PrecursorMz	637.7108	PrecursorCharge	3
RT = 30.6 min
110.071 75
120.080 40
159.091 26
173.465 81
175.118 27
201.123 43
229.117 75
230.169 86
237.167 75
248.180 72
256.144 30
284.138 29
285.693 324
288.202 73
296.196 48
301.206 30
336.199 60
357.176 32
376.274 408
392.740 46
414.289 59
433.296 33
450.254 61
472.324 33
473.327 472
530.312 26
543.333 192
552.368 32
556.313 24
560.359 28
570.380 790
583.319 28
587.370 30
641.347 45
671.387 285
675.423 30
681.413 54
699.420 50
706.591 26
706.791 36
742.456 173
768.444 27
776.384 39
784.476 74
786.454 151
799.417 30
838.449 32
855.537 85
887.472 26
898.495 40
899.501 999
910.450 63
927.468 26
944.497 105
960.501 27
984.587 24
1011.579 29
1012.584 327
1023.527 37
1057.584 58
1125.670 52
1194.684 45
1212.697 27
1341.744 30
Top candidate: [TMT6plex]-ALEQLDLLSEPPK[TMT6plex]
Assignment confidence: 99%
PTMs: a TMT 6/10/11-plex tag on the N-terminus and a TMT 6/10/11-plex tag on K13
Chemical formula: C81[13C]8H149N17[15N]2O26
Calculated mass: 1910.1130 Da
Share of listed intensity explained: 73%
Bond coverage: 12 of 12
Measured neutral mass: 1910.111 Da
Order not fixed by the main ion series: none
Fragment assignments: 899.50 [b6], 570.38 [y3], 473.33 [y2], 376.27 [y1], 1012.58 [b7], 285.69 [y3^2+], 671.39 [b4], 543.33 [b3], 786.45 [y5], 230.17 [whole tag], 237.17 [y2^2+], 229.12 [int LD], 784.48 [b5], 414.29 [b2], 681.41 [y4-H2O], 1125.67 [b8], 699.42 [y4], 1194.68 [b9-H2O], 201.12 [int LS], 552.37 [y3-H2O], 357.18 [int QLD], 1341.74 [b10], 301.21 [b1], 768.44 [y5-H2O], 1212.70 [b9], 984.59 [a7]

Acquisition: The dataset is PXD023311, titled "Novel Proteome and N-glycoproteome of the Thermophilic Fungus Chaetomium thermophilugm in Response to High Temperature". The analysed material came from Thermochaetoides thermophila. Cleaved with trypsin. MS/MS on Q Exactive Plus, fragmentation by HCD.